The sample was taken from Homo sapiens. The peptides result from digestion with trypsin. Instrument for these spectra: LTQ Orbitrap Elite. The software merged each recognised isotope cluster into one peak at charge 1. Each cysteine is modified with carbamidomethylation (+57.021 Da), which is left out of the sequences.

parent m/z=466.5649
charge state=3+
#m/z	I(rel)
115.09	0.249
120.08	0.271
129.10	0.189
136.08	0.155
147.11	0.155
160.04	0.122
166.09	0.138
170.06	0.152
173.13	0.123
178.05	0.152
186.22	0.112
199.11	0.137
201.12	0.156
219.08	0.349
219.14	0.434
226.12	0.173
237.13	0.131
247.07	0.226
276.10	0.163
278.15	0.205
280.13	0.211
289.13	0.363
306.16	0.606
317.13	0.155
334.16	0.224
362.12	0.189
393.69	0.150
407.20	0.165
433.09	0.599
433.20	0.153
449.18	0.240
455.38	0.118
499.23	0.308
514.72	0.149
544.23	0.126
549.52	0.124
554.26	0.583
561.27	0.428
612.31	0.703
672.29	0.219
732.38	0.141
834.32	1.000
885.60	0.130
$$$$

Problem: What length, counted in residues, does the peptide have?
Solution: 11 residues.

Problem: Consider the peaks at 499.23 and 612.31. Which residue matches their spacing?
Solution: The gap is 113.08, which matches leucine or isoleucine (L/I), residue mass 113.08.

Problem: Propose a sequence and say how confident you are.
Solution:
- VHFDLPQQEER (prob. 99%)

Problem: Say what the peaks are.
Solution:
612.31 b5
561.27 y4
499.23 b4
120.08 immonium F
672.29 y5-NH3
433.20 y3
393.69 y6²⁺
237.13 b2
544.23 y4-NH3

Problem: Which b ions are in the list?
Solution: b2, b4 and b5.

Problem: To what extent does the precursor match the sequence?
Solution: The theoretical m/z is 466.5651, which gives an error of -0.5 ppm.

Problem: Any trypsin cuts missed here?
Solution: Zero missed sites.